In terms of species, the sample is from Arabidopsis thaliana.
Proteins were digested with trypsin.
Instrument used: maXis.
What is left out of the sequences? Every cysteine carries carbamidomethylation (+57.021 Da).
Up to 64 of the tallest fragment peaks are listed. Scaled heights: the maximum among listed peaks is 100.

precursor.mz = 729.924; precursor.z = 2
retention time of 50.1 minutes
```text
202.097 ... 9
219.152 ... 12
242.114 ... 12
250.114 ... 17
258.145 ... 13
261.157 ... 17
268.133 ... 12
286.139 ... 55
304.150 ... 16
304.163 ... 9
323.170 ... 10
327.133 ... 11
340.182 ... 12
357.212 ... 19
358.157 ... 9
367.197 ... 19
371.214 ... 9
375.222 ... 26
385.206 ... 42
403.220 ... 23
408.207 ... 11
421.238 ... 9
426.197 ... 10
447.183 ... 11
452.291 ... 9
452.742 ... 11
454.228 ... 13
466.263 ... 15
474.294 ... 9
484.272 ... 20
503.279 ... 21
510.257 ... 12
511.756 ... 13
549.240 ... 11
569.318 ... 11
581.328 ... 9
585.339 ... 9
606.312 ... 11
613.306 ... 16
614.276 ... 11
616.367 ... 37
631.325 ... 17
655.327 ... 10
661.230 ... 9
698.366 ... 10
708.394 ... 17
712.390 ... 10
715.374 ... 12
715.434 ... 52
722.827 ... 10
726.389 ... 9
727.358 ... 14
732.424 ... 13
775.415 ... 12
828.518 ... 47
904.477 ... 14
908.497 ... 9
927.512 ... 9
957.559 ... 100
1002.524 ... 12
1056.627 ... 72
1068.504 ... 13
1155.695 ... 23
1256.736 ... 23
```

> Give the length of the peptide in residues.
13 residues.

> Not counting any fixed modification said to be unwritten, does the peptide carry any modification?
No, none to report.

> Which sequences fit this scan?
1. TTTVVEIVLQEVK [confident]

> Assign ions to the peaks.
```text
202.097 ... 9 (n/a)
219.152 ... 12 (n/a)
242.114 ... 12 (n/a)
250.114 ... 17 (n/a)
258.145 ... 13 (n/a)
261.157 ... 17 (n/a)
268.133 ... 12 (n/a)
286.139 ... 55 (b3-H2O)
304.150 ... 16 (b3)
304.163 ... 9 (n/a)
323.170 ... 10 (n/a)
327.133 ... 11 (n/a)
340.182 ... 12 (n/a)
357.212 ... 19 (y3-H2O)
358.157 ... 9 (n/a)
367.197 ... 19 (n/a)
371.214 ... 9 (n/a)
375.222 ... 26 (y3)
385.206 ... 42 (b4-H2O)
403.220 ... 23 (b4)
408.207 ... 11 (n/a)
421.238 ... 9 (n/a)
426.197 ... 10 (n/a)
447.183 ... 11 (n/a)
452.291 ... 9 (n/a)
452.742 ... 11 (n/a)
454.228 ... 13 (n/a)
466.263 ... 15 (n/a)
474.294 ... 9 (n/a)
484.272 ... 20 (b5-H2O)
503.279 ... 21 (y4)
510.257 ... 12 (n/a)
511.756 ... 13 (n/a)
549.240 ... 11 (n/a)
569.318 ... 11 (n/a)
581.328 ... 9 (n/a)
585.339 ... 9 (n/a)
606.312 ... 11 (n/a)
613.306 ... 16 (n/a)
614.276 ... 11 (n/a)
616.367 ... 37 (y5)
631.325 ... 17 (b6)
655.327 ... 10 (n/a)
661.230 ... 9 (n/a)
698.366 ... 10 (n/a)
708.394 ... 17 (n/a)
712.390 ... 10 (n/a)
715.374 ... 12 (n/a)
715.434 ... 52 (y6)
722.827 ... 10 (n/a)
726.389 ... 9 (n/a)
727.358 ... 14 (n/a)
732.424 ... 13 (n/a)
775.415 ... 12 (n/a)
828.518 ... 47 (y7)
904.477 ... 14 (n/a)
908.497 ... 9 (n/a)
927.512 ... 9 (n/a)
957.559 ... 100 (y8)
1002.524 ... 12 (n/a)
1056.627 ... 72 (y9)
1068.504 ... 13 (n/a)
1155.695 ... 23 (y10)
1256.736 ... 23 (y11)
```